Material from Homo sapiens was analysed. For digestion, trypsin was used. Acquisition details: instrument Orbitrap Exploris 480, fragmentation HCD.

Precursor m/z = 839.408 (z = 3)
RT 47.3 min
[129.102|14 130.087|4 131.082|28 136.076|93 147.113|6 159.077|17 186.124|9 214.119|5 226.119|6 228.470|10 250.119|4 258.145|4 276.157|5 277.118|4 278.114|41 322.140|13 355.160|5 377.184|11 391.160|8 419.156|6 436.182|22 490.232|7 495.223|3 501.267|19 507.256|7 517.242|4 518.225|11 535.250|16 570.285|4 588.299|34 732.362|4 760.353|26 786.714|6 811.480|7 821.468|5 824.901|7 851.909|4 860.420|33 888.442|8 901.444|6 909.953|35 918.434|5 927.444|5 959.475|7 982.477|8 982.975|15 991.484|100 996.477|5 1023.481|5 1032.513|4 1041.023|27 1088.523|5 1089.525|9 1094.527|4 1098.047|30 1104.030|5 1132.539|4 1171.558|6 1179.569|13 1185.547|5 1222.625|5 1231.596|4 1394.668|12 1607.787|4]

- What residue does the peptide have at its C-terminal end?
  Lysine (K)

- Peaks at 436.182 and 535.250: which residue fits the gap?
  The gap comes to 99.068. The residue that fits is valine (V), residue mass 99.068.

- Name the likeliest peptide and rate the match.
  SAYNVYVAERFQEAKGDSPQEK
Match confidence: confident, 99%

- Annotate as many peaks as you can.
  - 147.113: y1
- 276.157: y2
- 501.267: y4
- 588.299: y5
- 760.353: y7
- 888.442: y8
- 959.475: y9
- 1088.523: y10
- 824.901: y14^2
- 860.420: y15^2
- 909.953: y16^2
- 991.484: y17^2
- 1041.023: y18^2
- 1098.047: y19^2
- 732.362: y19^3
- 1179.569: y20^2
- 786.714: y20^3
- 159.077: b2
- 322.140: b3
- 436.182: b4
- 535.250: b5
- 1185.547: b21^2
- 129.102: y1-H2O
- 130.087: y1-NH3
- 258.145: y2-H2O
- 570.285: y5-H2O
- 851.909: y15-NH3^2
- 901.444: y16-NH3^2
- 982.477: y17-H2O^2
- 982.975: y17-NH3^2
- 1032.513: y18-NH3^2
- 1089.525: y19-NH3^2
- 419.156: b4-NH3
- 517.242: b5-H2O
- 518.225: b5-NH3
- 131.082: a2
- 507.256: a5
- 186.124: int(KG)
- 214.119: int(NV)
- 226.119: int(PQ)
- 250.119: int(YN-CO)
- 278.114: int(YN)
- 355.160: int(PQE)
- 377.184: int(YNV)
- 136.076: immonium Y